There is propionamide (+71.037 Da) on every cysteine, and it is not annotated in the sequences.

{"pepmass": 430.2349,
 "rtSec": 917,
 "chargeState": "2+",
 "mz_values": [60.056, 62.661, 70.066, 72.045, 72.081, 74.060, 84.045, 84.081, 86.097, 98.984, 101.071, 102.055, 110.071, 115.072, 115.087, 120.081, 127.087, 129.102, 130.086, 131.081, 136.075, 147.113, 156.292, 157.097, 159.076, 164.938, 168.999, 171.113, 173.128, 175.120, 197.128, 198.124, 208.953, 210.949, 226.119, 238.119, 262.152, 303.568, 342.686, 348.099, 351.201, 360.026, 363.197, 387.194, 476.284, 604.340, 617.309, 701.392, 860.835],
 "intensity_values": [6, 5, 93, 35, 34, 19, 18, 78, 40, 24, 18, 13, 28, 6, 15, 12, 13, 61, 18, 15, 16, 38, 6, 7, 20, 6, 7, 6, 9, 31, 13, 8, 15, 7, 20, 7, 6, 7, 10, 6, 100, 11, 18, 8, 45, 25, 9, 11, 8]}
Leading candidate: TGPQLTSR 0.99
Mods: none | Theoretical neutral mass: 858.4559 Da | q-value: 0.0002 | Source protein: DENN domain containing 6A (DENND6A, A0ABI0P2P6) | Position in protein: 536-543 | Protein's organism: Bos taurus
Peak identities: 175.12 y1, 262.15 y2, 363.20 y3, 476.28 y4, 604.34 y5, 701.39 y6, 351.20 y6^2, 159.08 b2, 342.69 y6-17^2, 238.12 b3-18, 74.06 a1, 131.08 a2, 198.12 int PQ-28, 226.12 int PQ, 70.07 P immonium, 84.05 Q-17 immonium, 86.10 L/I immonium, 101.07 Q immonium

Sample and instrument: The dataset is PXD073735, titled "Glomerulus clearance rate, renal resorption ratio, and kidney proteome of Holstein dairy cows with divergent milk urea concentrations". The sample under study is from Bos taurus. Recorded for this sample: strain: German Holstein; material: kidney cortex and medulla; medium: total mixed ration, 15% crude protein. Peptides were generated by digestion with trypsin. Spectra from Q Exactive HF.